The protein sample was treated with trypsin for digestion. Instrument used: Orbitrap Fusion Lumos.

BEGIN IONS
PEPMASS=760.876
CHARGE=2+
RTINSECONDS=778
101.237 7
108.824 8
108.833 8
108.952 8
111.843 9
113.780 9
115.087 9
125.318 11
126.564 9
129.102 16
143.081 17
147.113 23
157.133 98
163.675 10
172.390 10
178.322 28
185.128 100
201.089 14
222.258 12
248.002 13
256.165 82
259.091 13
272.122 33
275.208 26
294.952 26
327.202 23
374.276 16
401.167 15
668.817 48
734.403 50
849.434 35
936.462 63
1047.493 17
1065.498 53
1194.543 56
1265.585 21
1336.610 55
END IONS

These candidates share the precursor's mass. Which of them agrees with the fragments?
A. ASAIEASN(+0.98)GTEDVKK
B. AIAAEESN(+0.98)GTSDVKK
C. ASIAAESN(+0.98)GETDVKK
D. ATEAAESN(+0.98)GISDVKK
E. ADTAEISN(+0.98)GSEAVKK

Pick B, AIAAEESN(+0.98)GTSDVKK. Per candidate, the matched b and y ions number 3 for A, 14 for B, 3 for C, 3 for D and 3 for E.

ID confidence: confident, 99%
Assigned peaks:
185.128 → b2
157.133 → a2
256.165 → b3
936.462 → y9
1194.543 → y11
1336.610 → y13
1065.498 → y10
734.403 → y7
668.817 → y13^2
849.434 → y8
272.122 → internal AAE
275.208 → y2
327.202 → b4
147.113 → y1
1265.585 → y12
1047.493 → y10-18
143.081 → internal AA
374.276 → y3
129.102 → y1-18
401.167 → internal AAEE
259.091 → internal EE
115.087 → internal AA-28